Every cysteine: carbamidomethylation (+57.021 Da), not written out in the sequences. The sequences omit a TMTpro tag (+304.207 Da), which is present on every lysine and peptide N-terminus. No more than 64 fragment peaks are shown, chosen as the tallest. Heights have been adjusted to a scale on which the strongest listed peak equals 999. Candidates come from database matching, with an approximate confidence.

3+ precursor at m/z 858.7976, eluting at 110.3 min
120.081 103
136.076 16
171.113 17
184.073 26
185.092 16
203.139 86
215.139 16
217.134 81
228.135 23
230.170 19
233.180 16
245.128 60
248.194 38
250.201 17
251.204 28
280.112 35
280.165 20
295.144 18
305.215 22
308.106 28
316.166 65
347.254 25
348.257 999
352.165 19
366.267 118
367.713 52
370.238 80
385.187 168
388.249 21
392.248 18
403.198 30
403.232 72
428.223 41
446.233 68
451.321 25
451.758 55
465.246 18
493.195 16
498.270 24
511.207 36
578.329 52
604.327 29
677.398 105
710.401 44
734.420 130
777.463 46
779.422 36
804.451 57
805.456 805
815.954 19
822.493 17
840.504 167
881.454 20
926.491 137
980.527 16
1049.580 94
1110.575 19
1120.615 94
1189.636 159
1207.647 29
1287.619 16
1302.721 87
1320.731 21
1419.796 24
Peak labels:
- y2 +AL, 203.139
- b1 +C, 465.246
- b2 +L, 578.329
- b3 +V, 677.398
- b4 +G, 734.420
- b5 +A, 805.456
- b7 +PF, 1049.580
- b8 +A, 1120.615
- b9 +S, 1207.647
- b10 +L, 1320.731
- b11 +V, 1419.796
- b9-18, 1189.636
- b10-18, 1302.721
- a5, 777.463
- internal VA, 171.113
- internal PF-28, 217.134
- internal VGA, 228.135
- internal PF, 245.128
- internal CF-28, 280.112
- internal FF, 295.144
- internal CF, 308.106
- internal APF, 316.166
- internal FFG, 352.165
- internal PFAS, 403.198
- immonium F, 120.081
- cleaved tag, 305.215
Candidate peptides:
- CLVGAPFASLVATGLCFFGVAL - 0.99
Chemical formula: C114[13C]7H189N25[15N]2O30S2; Calculated monoisotopic mass: 2573.3711 Da; Error: -0.0 ppm; Bonds covered: 11 of 21; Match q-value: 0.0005; Peptide ends: one end was not made by the enzyme; Order taken from the database: P6-F7, A12-V20, A21-L22

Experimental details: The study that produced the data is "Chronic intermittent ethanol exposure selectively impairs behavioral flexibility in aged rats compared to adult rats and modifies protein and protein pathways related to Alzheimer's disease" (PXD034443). The sample was taken from Rattus norvegicus. Sample conditions: material: hippocampus; time: aged (70 weeks old at start); tmt mix: ethanol gavage and water gavage rats; fraction: 5. Proteolytic enzyme: trypsin. Run on Q Exactive HF.